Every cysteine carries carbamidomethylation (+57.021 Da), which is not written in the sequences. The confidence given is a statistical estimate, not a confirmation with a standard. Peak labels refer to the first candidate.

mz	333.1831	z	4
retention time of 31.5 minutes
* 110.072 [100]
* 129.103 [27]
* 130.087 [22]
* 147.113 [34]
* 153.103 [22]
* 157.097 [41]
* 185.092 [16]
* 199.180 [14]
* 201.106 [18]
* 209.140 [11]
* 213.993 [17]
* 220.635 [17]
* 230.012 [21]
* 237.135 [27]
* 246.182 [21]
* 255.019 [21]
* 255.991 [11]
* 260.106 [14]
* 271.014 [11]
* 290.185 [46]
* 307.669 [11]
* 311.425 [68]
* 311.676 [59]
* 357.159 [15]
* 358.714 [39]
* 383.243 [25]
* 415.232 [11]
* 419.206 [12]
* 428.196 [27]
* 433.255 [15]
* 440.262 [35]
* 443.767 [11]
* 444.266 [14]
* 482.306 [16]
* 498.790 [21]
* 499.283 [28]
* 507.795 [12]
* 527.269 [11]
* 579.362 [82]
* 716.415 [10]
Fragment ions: y1+ (147.113), y2+ (246.182), y3+ (383.243), y4+ (482.306), y5+ (579.362), y5++ (290.185), y6+ (716.415), y6++ (358.714), y8++ (443.767), y9++ (507.795), y11++++ (311.425), b2+ (185.092), y1-H2O+ (129.103), y1-NH3+ (130.087), y9-NH3++ (499.283), a2+ (157.097), int VH-CO (209.140), int VH (237.135), int MQ (260.106), int PMQ (357.159), int PMQA (428.196), int VHPV (433.255), int PMQAV (527.269), imm. H (110.072), y11++++ isotope (311.676)
ID: SPMQAVHPVHVK
Assignment confidence: 99%
Mods: none
Chemical formula: C59H96N18O15S
Cleavages seen: 10 of 11
Protein's organism: Homo sapiens
Order taken from the database: A5-V6

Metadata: Sampled organism(s): Homo sapiens. enzyme=trypsin. Precursor fragmentation: HCD.